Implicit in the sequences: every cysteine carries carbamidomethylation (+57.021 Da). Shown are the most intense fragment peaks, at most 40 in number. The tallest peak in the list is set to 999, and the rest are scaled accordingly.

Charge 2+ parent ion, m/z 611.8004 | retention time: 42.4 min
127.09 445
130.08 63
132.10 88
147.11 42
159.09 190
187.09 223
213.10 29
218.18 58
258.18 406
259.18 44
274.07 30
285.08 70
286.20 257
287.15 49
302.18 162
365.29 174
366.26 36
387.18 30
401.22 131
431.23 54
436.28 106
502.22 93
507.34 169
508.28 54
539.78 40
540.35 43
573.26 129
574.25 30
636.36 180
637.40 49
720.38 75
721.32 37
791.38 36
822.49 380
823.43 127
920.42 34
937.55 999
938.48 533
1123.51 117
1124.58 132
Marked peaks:
- y1+, 147.11
- y2+, 218.18
- y3+, 365.29
- y4+, 436.28
- y5+, 507.34
- y6+, 636.36
- y7+, 822.49
- y8+, 937.55
- y9+, 1123.51
- b2+, 286.20
- b3+, 401.22
- y1-NH3+, 130.08
- y8-NH3+, 920.42
- a2+, 258.18
- imm(W), 159.09
- y3+ 13C, 366.26
- y5+ 13C, 508.28
- y6+ 13C, 637.40
- y7+ 13C, 823.43
- y8+ 13C, 938.48
Matches:
1) VWDWEAAFAK (99%)
PTMs: none; Monoisotopic mass: 1221.5819 Da; Precursor error: +3.6 ppm; Intensity explained: 69%; From protein: Uncharacterized protein (Nmar_0067, A9A558); Location: 385-394; Species: Nitrosopumilus maritimus; Measured neutral mass: 1221.586 Da; Residues whose order the peaks leave open: none

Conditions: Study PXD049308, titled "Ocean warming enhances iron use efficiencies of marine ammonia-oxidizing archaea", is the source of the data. Taxonomy: Nitrosopumilus maritimus SCM1. The study asks how growth temperature and iron availability interact to shape iron requirements and iron use efficiency in the marine ammonia-oxidizing archaeon Nitrosopumilus maritimus SCM1. Cultures were grown at 23, 27 and 32 °C under low-iron (250 nM) and high-iron (1.25 µM) conditions, and whole-cell proteomes were compared. The sample: strain: SCM1; material: whole cells; medium: trace metal clean medium with 1 mM ammonia. Peptides were generated by digestion with trypsin. Analysis was carried out on Orbitrap Fusion. MS2 resolution: low (0.5 m/z tolerance).